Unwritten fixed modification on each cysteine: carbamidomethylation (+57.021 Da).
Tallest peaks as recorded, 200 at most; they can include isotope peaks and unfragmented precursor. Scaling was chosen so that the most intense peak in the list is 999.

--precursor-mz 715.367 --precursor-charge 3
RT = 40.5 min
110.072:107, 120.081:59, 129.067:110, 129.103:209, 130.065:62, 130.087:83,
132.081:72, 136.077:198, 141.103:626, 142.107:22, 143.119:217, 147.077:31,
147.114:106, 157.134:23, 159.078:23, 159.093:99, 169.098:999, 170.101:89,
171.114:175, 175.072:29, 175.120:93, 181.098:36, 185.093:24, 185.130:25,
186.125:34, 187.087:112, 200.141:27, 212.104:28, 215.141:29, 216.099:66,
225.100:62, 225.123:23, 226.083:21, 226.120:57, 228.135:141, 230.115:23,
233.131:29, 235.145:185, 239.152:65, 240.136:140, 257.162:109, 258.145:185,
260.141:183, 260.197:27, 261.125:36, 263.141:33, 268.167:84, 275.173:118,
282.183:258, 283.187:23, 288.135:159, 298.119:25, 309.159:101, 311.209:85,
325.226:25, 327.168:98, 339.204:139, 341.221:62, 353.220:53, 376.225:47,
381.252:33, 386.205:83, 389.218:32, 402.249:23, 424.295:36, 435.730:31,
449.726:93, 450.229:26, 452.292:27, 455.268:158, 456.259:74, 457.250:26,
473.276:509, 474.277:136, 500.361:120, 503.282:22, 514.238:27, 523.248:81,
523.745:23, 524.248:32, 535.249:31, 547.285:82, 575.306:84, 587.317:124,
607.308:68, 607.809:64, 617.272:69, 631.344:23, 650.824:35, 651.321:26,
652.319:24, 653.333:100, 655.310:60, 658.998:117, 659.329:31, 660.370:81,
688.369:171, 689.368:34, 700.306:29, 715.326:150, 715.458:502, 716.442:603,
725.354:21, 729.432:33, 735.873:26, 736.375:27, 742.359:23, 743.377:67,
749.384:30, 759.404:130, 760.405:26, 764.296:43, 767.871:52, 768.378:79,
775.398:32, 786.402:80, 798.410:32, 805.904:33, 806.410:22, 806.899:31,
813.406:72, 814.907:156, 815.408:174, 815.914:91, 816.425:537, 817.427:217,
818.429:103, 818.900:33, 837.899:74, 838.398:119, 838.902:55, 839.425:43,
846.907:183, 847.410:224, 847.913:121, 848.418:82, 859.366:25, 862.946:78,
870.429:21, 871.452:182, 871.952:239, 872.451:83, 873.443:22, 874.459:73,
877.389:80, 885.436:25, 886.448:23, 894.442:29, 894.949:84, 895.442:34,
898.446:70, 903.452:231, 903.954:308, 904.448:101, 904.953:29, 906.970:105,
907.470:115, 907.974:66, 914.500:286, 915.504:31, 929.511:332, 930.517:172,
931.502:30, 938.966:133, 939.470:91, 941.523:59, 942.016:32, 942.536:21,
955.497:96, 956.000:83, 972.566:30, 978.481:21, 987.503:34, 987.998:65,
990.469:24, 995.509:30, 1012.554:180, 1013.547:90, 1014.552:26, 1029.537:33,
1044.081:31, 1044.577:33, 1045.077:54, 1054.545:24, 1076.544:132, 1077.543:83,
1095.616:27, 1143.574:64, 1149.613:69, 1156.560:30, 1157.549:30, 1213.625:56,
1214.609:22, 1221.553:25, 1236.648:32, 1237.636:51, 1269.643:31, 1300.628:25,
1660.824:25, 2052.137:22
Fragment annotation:
m/z 147.114: y1 +K
m/z 275.173: y2 +Q
m/z 376.225: y3 +T
m/z 473.276: y4 +P
m/z 587.317: y5 +N
m/z 688.369: y6 +T
m/z 759.404: y7 +A
m/z 816.425: y8 +G
m/z 929.511: y9 +L
m/z 1076.544: y10 +M[+15.9949]
m/z 607.308: y11²⁺ +H
m/z 1300.628: y12 +S
m/z 650.824: y12²⁺
m/z 767.871: y14²⁺ +SF
m/z 846.907: y16²⁺ +GT
m/z 903.452: y17²⁺ +L
m/z 938.966: y18²⁺ +A
m/z 987.503: y19²⁺ +P
m/z 171.114: b2 +VA
m/z 268.167: b3 +P
m/z 339.204: b4 +A
m/z 452.292: b5 +L
m/z 931.502: b10
m/z 129.103: y1-H2O
m/z 130.087: y1-NH3
m/z 257.162: y2-H2O
m/z 258.145: y2-NH3
m/z 455.268: y4-H2O
m/z 228.135: y4-H2O²⁺
m/z 798.410: y8-H2O
m/z 456.259: y9-H2O²⁺
m/z 1012.554: y10-CH4SO
m/z 1149.613: y11-CH4SO
m/z 575.306: y11-CH4SO²⁺
m/z 1236.648: y12-CH4SO
m/z 735.873: y14-CH4SO²⁺
m/z 814.907: y16-CH4SO²⁺
m/z 837.899: y16-H2O²⁺
m/z 838.398: y16-NH3²⁺
m/z 871.452: y17-CH4SO²⁺
m/z 894.442: y17-H2O²⁺
m/z 894.949: y17-NH3²⁺
m/z 906.970: y18-CH4SO²⁺
m/z 955.497: y19-CH4SO²⁺
m/z 978.481: y19-H2O²⁺
m/z 143.119: a2
m/z 311.209: a4
m/z 424.295: a5
m/z 212.104: GAT-H2O internal
m/z 230.115: GAT internal
m/z 240.136: APA internal
m/z 282.183: PAL internal
m/z 309.159: PTQ-H2O internal
m/z 327.168: PTQ internal
m/z 353.220: APAL internal
m/z 110.072: imm(H)
m/z 120.081: imm(F)
m/z 283.187: PAL internal M+1
m/z 474.277: y4 M+1
m/z 607.809: y11²⁺ M+1
m/z 651.321: y12²⁺ M+1
m/z 689.368: y6 M+1
m/z 736.375: y14-CH4SO²⁺ M+1
m/z 760.405: y7 M+1
m/z 768.378: y14²⁺ M+1
m/z 815.408: y16-CH4SO²⁺ M+1
m/z 815.914: y16-CH4SO²⁺ M+2
m/z 817.427: y8 M+1
m/z 818.429: y8 M+2
m/z 838.902: y16-NH3²⁺ M+1
m/z 847.410: y16²⁺ M+1
m/z 847.913: y16²⁺ M+2
m/z 848.418: y16²⁺ M+3
m/z 871.952: y17-CH4SO²⁺ M+1
m/z 872.451: y17-CH4SO²⁺ M+2
m/z 903.954: y17²⁺ M+1
m/z 904.448: y17²⁺ M+2
m/z 904.953: y17²⁺ M+3
m/z 907.470: y18-CH4SO²⁺ M+1
m/z 907.974: y18-CH4SO²⁺ M+2
m/z 930.517: y9 M+1
m/z 939.470: y18²⁺ M+1
m/z 956.000: y19-CH4SO²⁺ M+1
m/z 987.998: y19²⁺ M+1
m/z 1077.543: y10 M+1
Call: VAPALGTSFSHM[+15.9949]LGATNPTQK (99%)
Formula: C93H150N26O30S
Calculated monoisotopic mass: 2143.0732 Da
Matched intensity: 53%
Cleavages seen: 17 of 20
Source protein: Complement C2 (C2, P06681)
Location: 216-236
Order not fixed by the main ion series: V1-A2, G6-T7, S8-F9

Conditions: Origin (species): Homo sapiens. Peptides were fragmented with HCD.